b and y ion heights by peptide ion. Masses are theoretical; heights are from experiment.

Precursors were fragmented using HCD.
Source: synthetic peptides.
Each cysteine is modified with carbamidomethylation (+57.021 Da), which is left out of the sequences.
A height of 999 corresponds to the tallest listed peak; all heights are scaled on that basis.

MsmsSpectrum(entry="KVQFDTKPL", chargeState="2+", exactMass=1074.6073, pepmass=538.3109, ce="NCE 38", mz=np.array([848.451, 847.467, 719.372, 618.325, 573.324, 503.298, 458.297, 357.250, 356.229, 229.155, 228.171]), intensity=np.array([50, 100, 50, 80, 20, 40, 30, 40, 70, 999, 40]), ion=["y7", "b7", "b6", "b5", "y5", "b4", "y4", "y3", "b3", "y2", "b2"])

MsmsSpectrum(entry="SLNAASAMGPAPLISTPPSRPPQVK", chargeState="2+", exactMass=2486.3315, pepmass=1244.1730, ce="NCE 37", mz=np.array([1873.036, 1741.996, 1684.974, 1516.885, 1419.832, 1306.748, 1193.664, 1106.632, 1005.584, 908.531, 900.424, 724.446, 615.310, 568.345, 544.273, 457.241, 386.203, 315.166, 201.123, 147.113]), intensity=np.array([60, 260, 270, 500, 80, 200, 500, 140, 999, 90, 40, 70, 90, 330, 90, 70, 250, 320, 150, 40]), ion=["y18", "y17", "y16", "y14", "y13", "y12", "y11", "y10", "y9", "y8", "b10", "y6", "b7", "y5", "b6", "b5", "b4", "b3", "b2", "y1"])

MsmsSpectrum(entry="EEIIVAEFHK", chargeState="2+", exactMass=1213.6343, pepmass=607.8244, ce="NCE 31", mz=np.array([956.556, 843.472, 730.388, 631.320, 560.283, 543.303, 485.261, 478.782, 431.240, 422.240, 372.177, 365.698, 284.172, 259.092, 147.113]), intensity=np.array([220, 589, 999, 729, 160, 20, 50, 80, 200, 80, 400, 40, 270, 899, 70]), ion=["y8", "y7", "y6", "y5", "y4", "y9 2+", "b4", "y8 2+", "y3", "y7 2+", "b3", "y6 2+", "y2", "b2", "y1"])

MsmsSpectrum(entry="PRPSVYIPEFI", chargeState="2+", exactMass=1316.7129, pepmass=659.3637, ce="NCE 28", mz=np.array([1186.625, 1039.557, 813.462, 700.378, 618.350, 593.816, 520.282, 505.266, 455.761, 407.235, 350.692, 279.170, 132.102]), intensity=np.array([140, 709, 999, 120, 30, 50, 20, 400, 50, 20, 20, 350, 50]), ion=["b10", "b9", "b7", "b6", "y5", "b10 2+", "b9 2+", "y4", "b8 2+", "b7 2+", "b6 2+", "y2", "y1"])

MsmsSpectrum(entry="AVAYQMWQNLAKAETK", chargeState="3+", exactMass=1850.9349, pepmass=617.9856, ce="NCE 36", mz=np.array([1319.678, 1188.637, 1002.558, 874.499, 805.903, 760.456, 724.372, 660.342, 647.372, 594.822, 576.335, 501.783, 448.240, 377.203, 248.160, 242.150, 171.113, 147.113]), intensity=np.array([150, 330, 300, 370, 30, 160, 90, 160, 350, 150, 330, 30, 310, 100, 490, 350, 999, 160]), ion=["y11", "y10", "y9", "y8", "y13 2+", "y7", "y12 2+", "y11 2+", "y6", "y10 2+", "y5", "y9 2+", "y4", "y3", "y2", "b3", "b2", "y1"])

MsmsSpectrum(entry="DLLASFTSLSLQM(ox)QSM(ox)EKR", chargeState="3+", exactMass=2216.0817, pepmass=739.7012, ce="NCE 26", mz=np.array([1269.593, 1069.476, 994.993, 938.451, 902.932, 859.416, 785.882, 748.388, 735.358, 691.842, 647.340, 635.300, 591.784, 535.242, 500.271, 413.239, 342.202, 303.214, 229.118, 175.119]), intensity=np.array([10, 20, 480, 999, 929, 350, 320, 10, 140, 60, 30, 70, 20, 30, 50, 160, 490, 20, 729, 40]), ion=["y10", "y8", "y17 2+", "y16 2+", "y15 2+", "y14 2+", "y13 2+", "b7", "y12 2+", "y11 2+", "b6", "y10 2+", "y9 2+", "y8 2+", "b5", "b4", "b3", "y2", "b2", "y1"])

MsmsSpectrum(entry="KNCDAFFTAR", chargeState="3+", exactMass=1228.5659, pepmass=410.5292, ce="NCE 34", mz=np.array([736.308, 641.341, 589.240, 518.203, 494.272, 403.176, 347.204, 259.605, 247.640, 246.156, 243.145, 202.092, 175.119, 174.106]), intensity=np.array([80, 170, 270, 330, 999, 110, 909, 50, 50, 240, 60, 10, 669, 10]), ion=["b6", "y5", "b5", "b4", "y4", "b3", "y3", "b4 2+", "y4 2+", "y2", "b2", "b3 2+", "y1", "y3 2+"])

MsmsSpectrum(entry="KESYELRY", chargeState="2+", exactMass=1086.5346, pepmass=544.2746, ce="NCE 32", mz=np.array([959.447, 830.404, 743.372, 637.283, 580.309, 453.738, 451.266, 338.182, 258.145]), intensity=np.array([879, 999, 130, 20, 100, 40, 200, 20, 70]), ion=["y7", "y6", "y5", "b5", "y4", "b7 2+", "y3", "y2", "b2"])